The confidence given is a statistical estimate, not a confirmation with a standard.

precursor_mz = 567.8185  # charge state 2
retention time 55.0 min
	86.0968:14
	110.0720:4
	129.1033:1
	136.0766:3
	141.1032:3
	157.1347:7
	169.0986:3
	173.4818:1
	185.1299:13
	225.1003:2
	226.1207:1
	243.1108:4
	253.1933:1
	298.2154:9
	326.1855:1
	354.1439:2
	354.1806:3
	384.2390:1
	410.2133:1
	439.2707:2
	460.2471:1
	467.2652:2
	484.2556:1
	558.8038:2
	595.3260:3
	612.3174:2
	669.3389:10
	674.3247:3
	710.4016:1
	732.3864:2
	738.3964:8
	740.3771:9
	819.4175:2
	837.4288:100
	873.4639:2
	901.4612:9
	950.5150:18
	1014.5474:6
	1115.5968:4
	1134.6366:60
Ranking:
1. ALLPAGGALQHS | almost certain
Mods: none
Molecular formula: C50H83N15O15
Monoisotopic mass: 1133.6193 Da
Precursor mass error: +2.8 ppm
Species: Homo sapiens
Order not fixed by the main ion series: A1-L2, G7-A8, L9-Q10, H11-S12
Peaks accounted for:
86.0968 → imm L/I
110.0720 → imm H
141.1032 → internal-PA-28
157.1347 → a(2)
169.0986 → internal-PA
185.1299 → b(2)
225.1003 → y(2)-18
226.1207 → internal-PAG
243.1108 → y(2)
298.2154 → b(3)
354.1439 → y(3)-17
354.1806 → internal-PAGGA
410.2133 → y(9)-18^2
467.2652 → internal-PAGGAL
484.2556 → y(4)
612.3174 → y(6)
669.3389 → y(7)
740.3771 → y(8)
819.4175 → y(9)-18
837.4288 → y(9)
950.5150 → y(10)
1134.6366 → p
Likely interfering peptide: RLNPQEYLT (2+, m/z 567.30): b(3) 384.2390, b(6) 738.3964, b(7) 901.4612, b(8) 1014.5474

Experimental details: Organism: Homo sapiens. Recorded for this sample: run type: fraction series; strain: SK-N-MC expressing HLA-A*02:01; material: cells; health: Ewing sarcoma; treatment: untreated; extract: HLA class I peptides (bb7.2 immunoprecipitation); fraction: 8. A protease was not used on the sample before the peptides were measured. Acquired on Orbitrap Fusion.